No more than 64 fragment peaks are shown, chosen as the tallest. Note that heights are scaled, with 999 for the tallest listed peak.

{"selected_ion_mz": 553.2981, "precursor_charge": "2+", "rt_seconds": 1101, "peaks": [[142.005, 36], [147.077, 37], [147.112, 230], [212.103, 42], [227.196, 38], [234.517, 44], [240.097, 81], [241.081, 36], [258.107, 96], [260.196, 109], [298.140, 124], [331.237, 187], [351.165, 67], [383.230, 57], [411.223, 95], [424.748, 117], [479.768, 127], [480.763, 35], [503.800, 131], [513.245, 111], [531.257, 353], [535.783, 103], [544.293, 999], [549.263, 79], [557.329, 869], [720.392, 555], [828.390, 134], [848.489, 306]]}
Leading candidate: EQKYPEAIK
Conf.: confident, 99%
Molecular formula: C50H80N12O16 | Calculated mass: 1104.5815 Da | Explained intensity: 87% | Cleavages seen: 6 of 8 | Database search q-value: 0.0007
Assigned peaks: 147.112: y1, 260.196: y2, 331.237: y3, 557.329: y5, 720.392: y6, 848.489: y7, 424.748: y7^2+, 258.107: b2, 549.263: b4, 479.768: y8-H2O^2+, 240.097: b2-H2O, 241.081: b2-NH3, 531.257: b4-H2O, 828.390: b7-H2O, 544.293: p-H2O^2+, 298.140: internal-PEA, 411.223: internal-PEAI

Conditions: The sample was taken from Arabidopsis thaliana. Sample conditions: strain: PSB-D cell culture; material: cell suspension culture cells. The protein sample was treated with trypsin for digestion. The mass spectrometer was Q Exactive.